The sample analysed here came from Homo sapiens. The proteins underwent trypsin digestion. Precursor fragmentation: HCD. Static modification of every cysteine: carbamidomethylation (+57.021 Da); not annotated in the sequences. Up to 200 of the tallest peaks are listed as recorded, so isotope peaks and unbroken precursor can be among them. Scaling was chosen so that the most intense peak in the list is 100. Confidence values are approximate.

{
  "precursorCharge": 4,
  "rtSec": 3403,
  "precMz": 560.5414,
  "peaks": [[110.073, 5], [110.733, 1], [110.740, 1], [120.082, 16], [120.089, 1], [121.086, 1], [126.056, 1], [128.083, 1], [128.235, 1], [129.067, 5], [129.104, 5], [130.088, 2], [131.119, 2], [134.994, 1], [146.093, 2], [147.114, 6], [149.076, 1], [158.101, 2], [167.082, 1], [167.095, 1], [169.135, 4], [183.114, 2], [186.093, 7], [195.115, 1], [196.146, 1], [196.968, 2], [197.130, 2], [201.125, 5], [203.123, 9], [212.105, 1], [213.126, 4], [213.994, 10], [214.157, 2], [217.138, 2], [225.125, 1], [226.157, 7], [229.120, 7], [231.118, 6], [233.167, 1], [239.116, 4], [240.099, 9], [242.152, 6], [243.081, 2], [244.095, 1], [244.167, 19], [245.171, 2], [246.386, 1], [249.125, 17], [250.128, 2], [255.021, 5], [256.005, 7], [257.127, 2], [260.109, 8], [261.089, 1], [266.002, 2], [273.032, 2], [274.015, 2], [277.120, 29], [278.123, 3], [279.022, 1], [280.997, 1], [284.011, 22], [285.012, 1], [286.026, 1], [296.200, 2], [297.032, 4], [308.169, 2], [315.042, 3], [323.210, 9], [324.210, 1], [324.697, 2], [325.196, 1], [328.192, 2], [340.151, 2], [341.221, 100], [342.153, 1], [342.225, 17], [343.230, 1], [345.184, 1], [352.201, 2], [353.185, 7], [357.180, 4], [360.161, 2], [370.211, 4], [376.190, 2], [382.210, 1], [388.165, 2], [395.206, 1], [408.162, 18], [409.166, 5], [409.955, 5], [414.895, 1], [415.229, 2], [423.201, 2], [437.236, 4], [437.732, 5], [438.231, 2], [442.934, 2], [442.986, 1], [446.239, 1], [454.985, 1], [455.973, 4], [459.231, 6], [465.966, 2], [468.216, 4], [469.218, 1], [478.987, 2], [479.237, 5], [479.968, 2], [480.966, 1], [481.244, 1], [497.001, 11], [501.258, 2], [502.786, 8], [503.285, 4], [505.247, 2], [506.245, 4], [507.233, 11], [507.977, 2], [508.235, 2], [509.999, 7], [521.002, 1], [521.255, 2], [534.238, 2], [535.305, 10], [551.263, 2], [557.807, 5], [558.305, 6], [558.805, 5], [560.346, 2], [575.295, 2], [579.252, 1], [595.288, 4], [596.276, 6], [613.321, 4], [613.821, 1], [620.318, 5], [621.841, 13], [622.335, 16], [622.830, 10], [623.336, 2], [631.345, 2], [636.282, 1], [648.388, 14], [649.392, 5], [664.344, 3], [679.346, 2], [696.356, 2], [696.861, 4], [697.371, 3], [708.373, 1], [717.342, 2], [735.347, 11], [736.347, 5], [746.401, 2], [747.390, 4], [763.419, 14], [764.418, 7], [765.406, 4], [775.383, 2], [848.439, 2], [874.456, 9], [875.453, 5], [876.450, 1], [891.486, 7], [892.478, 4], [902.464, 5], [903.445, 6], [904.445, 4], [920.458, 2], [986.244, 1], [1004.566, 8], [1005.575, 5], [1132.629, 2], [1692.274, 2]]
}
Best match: FEMVLDLMQQLQDLGHPPK
Est. probability: 99%
Could also be: none found
PTMs: none | Theoretical neutral mass: 2238.1177 Da | Explained intensity: 64% | Bonds covered: 15 of 18 | Measured neutral mass: 2238.136 Da | Residues whose order the peaks leave open: F1-E2, M8-Q9, G15-H16
Fragment ions:
- y1 +K, 147.114
- y2 +P, 244.167
- y3 +P, 341.221
- y5 +GH, 535.305
- y6 +L, 648.388
- y6 2+, 324.697
- y7 +D, 763.419
- y7 2+, 382.210
- y8 +Q, 891.486
- y8 2+, 446.239
- y9 +L, 1004.566
- y9 2+, 502.786
- y10 +Q, 1132.629
- y12 2+ +MQ, 696.356
- b2 +FE, 277.120
- b3 +M, 408.162
- b4 +V, 507.233
- b5 +L, 620.318
- b6 +D, 735.347
- b7 +L, 848.439
- y1-H2O, 129.104
- y1-NH3, 130.088
- y2-H2O, 226.157
- y3-H2O, 323.210
- y7-NH3, 746.401
- y8-NH3, 874.456
- y8-H2O 2+, 437.236
- y8-NH3 2+, 437.732
- y10-H2O 2+, 557.807
- y10-NH3 2+, 558.305
- y11-H2O 2+, 621.841
- y11-NH3 2+, 622.335
- b6-H2O, 717.342
- a2, 249.125
- a4, 479.237
- int(PP), 195.115
- int(LD-CO), 201.125
- int(MV-CO), 203.123
- int(QL-CO), 214.157
- int(LD), 229.120
- int(MV), 231.118
- int(QL), 242.152
- int(QD), 244.095
- int(QQ), 257.127
- int(MQ), 260.109
- int(VLD), 328.192
- int(EMV-H2O), 342.153
- int(LQD), 357.180
- int(EMV), 360.161
- int(QQL), 370.211
- int(DLGH), 423.201
- int(MVLD), 459.231
- immonium H, 110.073
- immonium F, 120.082
- immonium F M+1, 121.086
- y2 M+1, 245.171
- a2 M+1, 250.128
- b2 M+1, 278.123
- y3 M+1, 342.225
- y3 M+2, 343.230
- b3 M+1, 409.166
- y8-NH3 2+ M+1, 438.231
- y9 2+ M+1, 503.285
- b4 M+1, 508.235
- y10-NH3 2+ M+1, 558.805
- y6 M+1, 649.392
- b6 M+1, 736.347
- y7 M+1, 764.418
- y8-NH3 M+1, 875.453
- y8-NH3 M+2, 876.450
- y9 M+1, 1005.575